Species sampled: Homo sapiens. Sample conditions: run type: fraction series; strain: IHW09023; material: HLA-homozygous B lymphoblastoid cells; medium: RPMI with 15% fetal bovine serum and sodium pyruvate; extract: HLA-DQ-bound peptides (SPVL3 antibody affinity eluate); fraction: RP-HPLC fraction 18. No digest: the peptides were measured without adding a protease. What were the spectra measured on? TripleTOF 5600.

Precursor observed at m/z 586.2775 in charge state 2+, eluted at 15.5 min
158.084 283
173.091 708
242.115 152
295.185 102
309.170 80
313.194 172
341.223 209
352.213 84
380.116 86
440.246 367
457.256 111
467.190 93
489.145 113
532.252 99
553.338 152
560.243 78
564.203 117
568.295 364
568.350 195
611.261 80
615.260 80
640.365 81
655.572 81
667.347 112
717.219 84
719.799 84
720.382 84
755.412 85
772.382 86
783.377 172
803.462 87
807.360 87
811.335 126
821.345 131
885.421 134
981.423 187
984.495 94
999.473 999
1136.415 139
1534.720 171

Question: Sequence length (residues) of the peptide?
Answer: It contains 12 residues.

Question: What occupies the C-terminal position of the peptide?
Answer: Glycine, written G.

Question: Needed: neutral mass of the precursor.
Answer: Take the m/z, subtract 1.00728, multiply what remains by 2, and you get 1170.540 Da.

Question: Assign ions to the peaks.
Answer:
| m/z | ion |
|---|---|
| 173.09 | y2 |
| 242.12 | b3 |
| 440.25 | b5 |
| 553.34 | b6 |
| 640.37 | b7 |
| 755.41 | b8 |
| 999.47 | b10 |
| 981.42 | b10-H2O |

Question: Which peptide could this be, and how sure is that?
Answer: SPGVVISDDEPG
Conf.: 0.99

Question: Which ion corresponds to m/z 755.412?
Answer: Peak m/z 755.412 -> b8: the first 8 residues (SPGVVISD), charge 1+.

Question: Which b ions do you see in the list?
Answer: b3, b5, b6, b7, b8 and b10.

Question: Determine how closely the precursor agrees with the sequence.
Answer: Error 0.0 ppm vs. calculated m/z 586.2775.

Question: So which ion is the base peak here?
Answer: m/z 999.473 corresponds to b10, i.e. the first 10 residues (SPGVVISDDE), charge 1+.